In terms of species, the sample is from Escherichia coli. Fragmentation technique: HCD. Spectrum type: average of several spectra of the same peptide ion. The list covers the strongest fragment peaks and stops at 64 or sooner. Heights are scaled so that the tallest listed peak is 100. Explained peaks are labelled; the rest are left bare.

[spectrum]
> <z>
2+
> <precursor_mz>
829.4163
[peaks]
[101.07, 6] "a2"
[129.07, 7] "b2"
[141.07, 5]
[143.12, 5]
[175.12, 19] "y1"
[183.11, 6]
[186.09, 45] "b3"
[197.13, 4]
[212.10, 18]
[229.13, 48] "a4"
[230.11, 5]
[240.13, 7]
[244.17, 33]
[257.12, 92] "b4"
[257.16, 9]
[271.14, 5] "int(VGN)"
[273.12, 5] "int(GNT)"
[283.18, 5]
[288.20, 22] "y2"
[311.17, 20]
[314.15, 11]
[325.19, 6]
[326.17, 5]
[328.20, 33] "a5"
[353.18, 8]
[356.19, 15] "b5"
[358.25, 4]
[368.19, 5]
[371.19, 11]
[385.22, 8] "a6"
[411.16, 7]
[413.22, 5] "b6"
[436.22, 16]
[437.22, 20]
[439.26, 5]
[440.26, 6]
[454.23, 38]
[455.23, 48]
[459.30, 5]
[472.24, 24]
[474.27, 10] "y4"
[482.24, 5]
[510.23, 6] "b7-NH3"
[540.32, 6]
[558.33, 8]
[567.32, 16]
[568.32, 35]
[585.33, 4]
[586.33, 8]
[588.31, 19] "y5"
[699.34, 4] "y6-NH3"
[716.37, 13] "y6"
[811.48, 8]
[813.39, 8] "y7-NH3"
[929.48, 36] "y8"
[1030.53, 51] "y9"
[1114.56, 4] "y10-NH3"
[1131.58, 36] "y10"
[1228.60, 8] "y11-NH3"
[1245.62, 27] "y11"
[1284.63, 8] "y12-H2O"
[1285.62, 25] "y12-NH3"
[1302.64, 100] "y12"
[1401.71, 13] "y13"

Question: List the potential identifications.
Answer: AGGAVGNTTVNQNGELR 99%

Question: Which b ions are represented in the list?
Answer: b2, b3, b4, b5 and b6.

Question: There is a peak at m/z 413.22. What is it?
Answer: Ion: b6. m/z: 413.22. Corresponds to the first 6 residues (AGGAVG), charge 1+.

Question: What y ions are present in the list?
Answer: y1, y2, y4, y5, y6, y8, y9, y10, y11, y12 and y13.

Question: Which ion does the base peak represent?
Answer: m/z 1302.64 represents y12, namely the last 12 residues (GNTTVNQNGELR), charge 1+.